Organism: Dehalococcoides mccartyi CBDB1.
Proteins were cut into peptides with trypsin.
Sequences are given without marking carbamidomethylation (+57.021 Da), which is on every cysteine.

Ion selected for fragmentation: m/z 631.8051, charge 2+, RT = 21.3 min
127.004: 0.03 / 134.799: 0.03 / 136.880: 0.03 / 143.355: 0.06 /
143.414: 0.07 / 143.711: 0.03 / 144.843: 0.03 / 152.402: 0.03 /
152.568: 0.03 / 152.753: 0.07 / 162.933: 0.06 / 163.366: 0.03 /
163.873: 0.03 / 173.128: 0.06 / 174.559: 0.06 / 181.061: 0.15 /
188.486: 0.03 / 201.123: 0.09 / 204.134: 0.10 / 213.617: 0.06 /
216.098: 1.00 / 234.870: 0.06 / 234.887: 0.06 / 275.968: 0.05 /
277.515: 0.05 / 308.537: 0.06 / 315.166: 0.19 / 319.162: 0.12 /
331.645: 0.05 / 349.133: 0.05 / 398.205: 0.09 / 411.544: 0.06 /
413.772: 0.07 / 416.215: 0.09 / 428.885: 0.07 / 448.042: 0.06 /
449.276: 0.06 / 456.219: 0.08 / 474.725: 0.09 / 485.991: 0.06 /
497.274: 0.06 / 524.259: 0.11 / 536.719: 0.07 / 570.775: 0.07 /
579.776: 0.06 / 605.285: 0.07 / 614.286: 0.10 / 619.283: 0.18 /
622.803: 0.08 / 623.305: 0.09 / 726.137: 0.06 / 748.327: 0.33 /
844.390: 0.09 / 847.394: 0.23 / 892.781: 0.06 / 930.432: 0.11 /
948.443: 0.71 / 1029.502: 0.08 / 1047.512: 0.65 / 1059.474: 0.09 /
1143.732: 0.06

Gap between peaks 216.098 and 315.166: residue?
The gap is 99.068, which matches valine (V), residue mass 99.068.

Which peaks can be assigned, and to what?
m/z 204.134: y2 +GK
m/z 319.162: y3 +N[+0.9840]
m/z 456.219: y4 +H
m/z 619.283: y5 +Y
m/z 748.327: y6 +E
m/z 847.394: y7 +V
m/z 948.443: y8 +T
m/z 474.725: y8(2+)
m/z 1047.512: y9 +V
m/z 524.259: y9(2+)
m/z 216.098: b2 +SQ
m/z 315.166: b3 +V
m/z 416.215: b4 +T
m/z 1059.474: b9
m/z 930.432: y8-18
m/z 1029.502: y9-18
m/z 579.776: y10-17(2+)
m/z 398.205: b4-18
m/z 497.274: b5-18
m/z 622.803: precursor-18(2+)
m/z 173.128: internal-VT-28
m/z 201.123: internal-VT
m/z 623.305: precursor-18(2+) iso1

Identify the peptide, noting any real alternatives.
1) SQVTVEYHN[+0.9840]GK	99%

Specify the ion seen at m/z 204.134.
For m/z 204.134, the assignment is y2: the last 2 residues (GK), charge 1+.

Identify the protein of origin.
S-adenosylmethionine synthase (metK, Q3ZZN7), residues 183 to 193.